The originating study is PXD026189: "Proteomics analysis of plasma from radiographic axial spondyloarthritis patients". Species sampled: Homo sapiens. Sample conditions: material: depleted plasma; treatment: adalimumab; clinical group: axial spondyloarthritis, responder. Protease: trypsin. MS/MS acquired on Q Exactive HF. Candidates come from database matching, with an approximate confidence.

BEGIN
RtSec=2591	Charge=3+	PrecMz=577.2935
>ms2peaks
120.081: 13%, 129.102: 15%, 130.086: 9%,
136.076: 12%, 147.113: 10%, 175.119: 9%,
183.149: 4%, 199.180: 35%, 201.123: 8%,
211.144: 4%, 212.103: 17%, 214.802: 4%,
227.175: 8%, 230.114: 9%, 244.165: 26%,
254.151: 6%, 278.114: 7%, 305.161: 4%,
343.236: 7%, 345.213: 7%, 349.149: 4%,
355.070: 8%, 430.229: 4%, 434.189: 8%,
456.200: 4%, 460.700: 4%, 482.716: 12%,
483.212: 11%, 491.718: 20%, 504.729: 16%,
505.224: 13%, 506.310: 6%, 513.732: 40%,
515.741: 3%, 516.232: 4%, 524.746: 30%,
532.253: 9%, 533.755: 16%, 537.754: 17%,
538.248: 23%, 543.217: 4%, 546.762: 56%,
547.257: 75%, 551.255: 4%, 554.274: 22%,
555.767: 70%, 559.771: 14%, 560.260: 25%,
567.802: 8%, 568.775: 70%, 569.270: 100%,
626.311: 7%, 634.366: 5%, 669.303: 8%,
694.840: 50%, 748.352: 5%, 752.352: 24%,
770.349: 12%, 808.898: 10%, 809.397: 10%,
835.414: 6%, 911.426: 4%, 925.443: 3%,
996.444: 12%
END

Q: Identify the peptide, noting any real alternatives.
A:
* LLDHRVPQ(+0.98)TDMTFR (confident)

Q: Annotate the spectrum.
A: 120.081 imm F | 175.119 y_1 | 199.180 a_2 | 227.175 b_2 | 305.161 y_2-NH3 | 554.274 y_4 | 626.311 y_10^2+ | 669.303 y_5 | 694.840 y_11^2+ | 752.352 y_12^2+ | 770.349 y_6 | 808.898 y_13^2+ | 809.397 y_13^2+ isotope | 996.444 y_8

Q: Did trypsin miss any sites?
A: Yes, 1; the enzyme did not cut after R5.

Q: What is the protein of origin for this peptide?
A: Apolipoprotein B-100 (APOB, P04114), residues 1211 to 1224.

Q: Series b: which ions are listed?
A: b2.